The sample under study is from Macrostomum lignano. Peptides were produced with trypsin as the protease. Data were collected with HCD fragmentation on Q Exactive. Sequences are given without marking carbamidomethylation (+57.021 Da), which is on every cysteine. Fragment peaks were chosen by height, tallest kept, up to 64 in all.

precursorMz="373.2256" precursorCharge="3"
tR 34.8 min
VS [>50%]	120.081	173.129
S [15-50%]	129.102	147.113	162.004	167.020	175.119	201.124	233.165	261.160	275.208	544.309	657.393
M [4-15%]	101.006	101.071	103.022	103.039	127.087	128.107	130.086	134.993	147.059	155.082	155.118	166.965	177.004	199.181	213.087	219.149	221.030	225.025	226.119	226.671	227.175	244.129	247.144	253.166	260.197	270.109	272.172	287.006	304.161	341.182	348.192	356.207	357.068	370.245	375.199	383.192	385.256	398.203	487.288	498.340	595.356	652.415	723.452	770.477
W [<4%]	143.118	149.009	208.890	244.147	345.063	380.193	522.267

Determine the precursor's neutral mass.
The expression (m/z − 1.00728) × 3 evaluates to 1116.655 Da.

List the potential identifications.
TVFLIGPDKK
Conf.: firm

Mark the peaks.
y1 at 147.113, y2 at 275.208, y4 at 487.288, y4++ at 244.147, y5 at 544.309, y6 at 657.393, y7 at 770.477, b2 at 201.124, b3 at 348.192, y1-H2O at 129.102, y1-NH3 at 130.086, a2 at 173.129, int GP-CO at 127.087, int GP at 155.082, int LI-CO at 199.181, int PD at 213.087, int VF-CO at 219.149, int LI at 227.175, int FL-CO at 233.165, int DK at 244.129, int VF at 247.144, int FL at 261.160, int GPD at 270.109, int PDK at 341.182, int IGPD at 383.192, int GPDK at 398.203, immonium F at 120.081

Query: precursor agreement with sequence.
By calculation the m/z is 373.2254, which means an error of +0.6 ppm.

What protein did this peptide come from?
Uncharacterized protein (BOX15_Mlig004483g1, A0A267ELJ2), residues 131 to 140.

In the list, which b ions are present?
b2 and b3.

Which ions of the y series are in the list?
y1, y2, y4, y5, y6 and y7.